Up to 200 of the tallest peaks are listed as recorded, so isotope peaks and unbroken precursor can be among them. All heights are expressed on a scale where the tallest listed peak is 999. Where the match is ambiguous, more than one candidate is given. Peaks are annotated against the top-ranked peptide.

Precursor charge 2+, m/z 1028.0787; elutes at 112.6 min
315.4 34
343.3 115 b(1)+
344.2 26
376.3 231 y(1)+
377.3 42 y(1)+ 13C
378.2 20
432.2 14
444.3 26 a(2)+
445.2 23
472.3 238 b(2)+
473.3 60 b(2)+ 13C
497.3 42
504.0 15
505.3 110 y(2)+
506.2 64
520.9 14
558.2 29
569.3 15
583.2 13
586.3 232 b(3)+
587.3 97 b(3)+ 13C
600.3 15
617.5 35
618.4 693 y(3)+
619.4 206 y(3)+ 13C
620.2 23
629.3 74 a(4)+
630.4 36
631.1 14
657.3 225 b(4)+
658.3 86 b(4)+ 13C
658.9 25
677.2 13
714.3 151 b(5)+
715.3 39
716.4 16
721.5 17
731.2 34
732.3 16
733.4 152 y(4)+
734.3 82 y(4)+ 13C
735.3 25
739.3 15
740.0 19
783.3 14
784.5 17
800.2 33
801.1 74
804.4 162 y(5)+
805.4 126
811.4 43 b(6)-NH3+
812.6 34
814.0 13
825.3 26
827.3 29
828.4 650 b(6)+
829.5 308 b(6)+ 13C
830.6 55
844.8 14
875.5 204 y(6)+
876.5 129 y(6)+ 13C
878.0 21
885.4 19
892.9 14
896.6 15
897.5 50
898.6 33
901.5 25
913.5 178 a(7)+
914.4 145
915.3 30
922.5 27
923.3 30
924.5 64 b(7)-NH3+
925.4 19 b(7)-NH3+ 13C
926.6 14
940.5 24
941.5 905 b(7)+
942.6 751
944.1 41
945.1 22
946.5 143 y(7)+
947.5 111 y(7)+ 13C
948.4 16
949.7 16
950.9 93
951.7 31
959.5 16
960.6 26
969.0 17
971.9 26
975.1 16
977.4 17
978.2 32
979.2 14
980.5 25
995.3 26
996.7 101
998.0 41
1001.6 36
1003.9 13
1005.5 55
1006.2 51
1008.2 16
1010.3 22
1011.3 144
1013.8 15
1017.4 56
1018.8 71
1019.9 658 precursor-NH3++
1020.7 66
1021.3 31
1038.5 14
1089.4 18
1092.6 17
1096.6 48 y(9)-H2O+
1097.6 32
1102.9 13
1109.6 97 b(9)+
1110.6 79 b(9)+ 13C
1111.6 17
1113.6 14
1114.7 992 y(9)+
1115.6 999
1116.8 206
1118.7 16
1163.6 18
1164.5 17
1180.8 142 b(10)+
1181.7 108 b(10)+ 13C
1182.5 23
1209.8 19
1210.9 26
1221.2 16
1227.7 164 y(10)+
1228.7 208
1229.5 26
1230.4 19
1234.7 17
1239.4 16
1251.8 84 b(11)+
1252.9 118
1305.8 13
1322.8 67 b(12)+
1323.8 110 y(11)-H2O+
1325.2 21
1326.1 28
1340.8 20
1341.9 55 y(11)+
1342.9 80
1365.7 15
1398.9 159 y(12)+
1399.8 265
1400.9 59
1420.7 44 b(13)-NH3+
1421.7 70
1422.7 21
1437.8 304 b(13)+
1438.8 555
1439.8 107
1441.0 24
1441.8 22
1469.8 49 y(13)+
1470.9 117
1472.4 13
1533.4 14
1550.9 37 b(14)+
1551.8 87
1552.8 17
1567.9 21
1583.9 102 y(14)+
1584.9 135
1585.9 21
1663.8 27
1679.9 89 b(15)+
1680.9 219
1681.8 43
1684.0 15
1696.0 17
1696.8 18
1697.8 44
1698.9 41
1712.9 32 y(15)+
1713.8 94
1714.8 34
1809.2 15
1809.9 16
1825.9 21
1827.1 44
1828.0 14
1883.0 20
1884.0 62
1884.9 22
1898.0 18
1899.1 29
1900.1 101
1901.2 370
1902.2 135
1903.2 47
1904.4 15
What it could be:
  [TMT6plex]-LENAGNLPAAAADLEK[TMT6plex] (secure)
Formula: C84[13C]8H153N21[15N]2O29
Matched intensity: 52%
Backbone bonds with an ion: 14 of 15
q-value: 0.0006
Species: Paratrimastix pyriformis
Observed mass: 2054.143 Da

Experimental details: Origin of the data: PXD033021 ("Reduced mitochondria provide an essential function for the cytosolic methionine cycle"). The sample was taken from Paratrimastix pyriformis. Conditions of this sample: material: cells; tmt channels: differential centrifugation subcellular fractions (LOPIT). The protease used was trypsin. Fragment spectra were generated by CID and measured on Orbitrap Fusion. Fragment tolerance: 0.5 m/z.